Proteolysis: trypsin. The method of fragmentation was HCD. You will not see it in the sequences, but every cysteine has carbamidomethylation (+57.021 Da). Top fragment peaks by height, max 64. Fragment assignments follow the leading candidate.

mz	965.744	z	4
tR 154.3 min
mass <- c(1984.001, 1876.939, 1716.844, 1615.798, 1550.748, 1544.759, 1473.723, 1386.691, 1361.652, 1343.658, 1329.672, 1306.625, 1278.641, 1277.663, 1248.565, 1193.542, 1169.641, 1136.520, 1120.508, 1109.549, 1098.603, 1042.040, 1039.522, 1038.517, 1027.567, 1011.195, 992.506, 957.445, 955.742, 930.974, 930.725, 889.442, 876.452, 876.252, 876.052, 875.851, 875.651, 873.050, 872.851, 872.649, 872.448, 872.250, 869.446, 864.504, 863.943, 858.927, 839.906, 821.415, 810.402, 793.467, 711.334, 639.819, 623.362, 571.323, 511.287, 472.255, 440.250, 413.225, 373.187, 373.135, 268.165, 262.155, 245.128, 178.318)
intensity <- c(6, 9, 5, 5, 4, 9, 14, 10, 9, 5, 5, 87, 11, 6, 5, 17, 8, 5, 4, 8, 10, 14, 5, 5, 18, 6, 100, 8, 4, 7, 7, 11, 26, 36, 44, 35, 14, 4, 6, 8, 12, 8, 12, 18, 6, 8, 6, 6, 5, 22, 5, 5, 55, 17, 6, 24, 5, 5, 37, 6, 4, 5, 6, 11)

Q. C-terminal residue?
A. Arginine, symbol R.

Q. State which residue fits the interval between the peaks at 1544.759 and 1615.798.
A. Here the gap is 71.039, a match for alanine (A) with its residue mass of 71.037.

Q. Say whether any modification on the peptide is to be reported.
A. No modifications to list.

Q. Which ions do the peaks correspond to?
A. 413.225 [y3 +THR] | 623.362 [y5 +PL] | 793.467 [y7 +GI] | 864.504 [y8 +A] | 1027.567 [y9 +Y] | 1098.603 [y10 +A] | 1169.641 [y11 +A] | 1329.672 [y12 +C] | 1386.691 [y13 +G] | 1473.723 [y14 +S] | 1544.759 [y15 +A] | 1615.798 [y16 +A] | 1716.844 [y17 +T] | 858.927 [y17²⁺] | 1984.001 [y20 +PGI] | 992.506 [y20²⁺] | 1042.040 [y21²⁺ +V] | 1277.663 [y25²⁺] | 373.135 [b4] | 1136.520 [b11] | 1193.542 [b12 +G] | 1306.625 [b13 +I] | 1550.748 [b15 +PF] | 839.906 [b16²⁺ +Q] | 889.442 [b17²⁺ +V] | 1876.939 [b18 +V] | 245.128 [int PF] | 268.165 [int GIP] | 373.187 [int PFQ] | 440.250 [int PGITA] | 472.255 [int PFQV] | 511.287 [int PGITAA] | 571.323 [int PFQVV]

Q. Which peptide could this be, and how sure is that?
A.
- GGEEIEELAAHGIPFQVVPGITAASGCAAYAGIPLTHR | very strong

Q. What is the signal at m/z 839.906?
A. Identity of m/z 839.906: b16²⁺ - the first 16 residues (GGEEIEELAAHGIPFQ), charge 2+.

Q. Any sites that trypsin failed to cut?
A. Missed sites: 0.